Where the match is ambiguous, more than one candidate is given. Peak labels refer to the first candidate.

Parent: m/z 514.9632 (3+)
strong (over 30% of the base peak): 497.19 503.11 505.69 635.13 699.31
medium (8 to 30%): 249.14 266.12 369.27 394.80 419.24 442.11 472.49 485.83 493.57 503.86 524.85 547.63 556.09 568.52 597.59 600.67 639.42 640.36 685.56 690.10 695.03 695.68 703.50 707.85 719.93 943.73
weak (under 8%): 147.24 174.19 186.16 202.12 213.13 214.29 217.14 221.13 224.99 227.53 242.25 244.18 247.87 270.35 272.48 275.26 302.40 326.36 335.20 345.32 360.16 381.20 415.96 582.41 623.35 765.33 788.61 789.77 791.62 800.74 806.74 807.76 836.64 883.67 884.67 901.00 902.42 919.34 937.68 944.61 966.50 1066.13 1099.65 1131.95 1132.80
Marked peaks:
ion	m/z
y1 +K	147.24
y2 +K	275.26
y4 +VE	503.11
y5 +P	600.67
y6^2+ +H	369.27
y7 +V	836.64
y7^2+	419.24
y8 +T	937.68
y11^2+ +VIQ	639.42
y12^2+ +Q	703.50
b2 +HQ	266.12
b7	806.74
b8 +H	943.73
b8^2+	472.49
b11^2+ +PVE	635.13
b12^2+ +K	699.31
b2-NH3	249.14
b7-H2O	788.61
b12-H2O^2+	690.10
b8 M+1	944.61
Top candidate: HQVIQTVHPVEKK
Confidence: near certain
Formula: C69H115N21O19 | Monoisotopic mass: 1541.8678 Da | Mass error: -0.0 ppm | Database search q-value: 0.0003 | Taxon: Homo sapiens | Residues the ladder does not order: V3-Q5, V10-E11

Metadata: The sample comes from Homo sapiens. The sample was digested using trypsin. The fragment scans are low resolution (about ±0.5 m/z).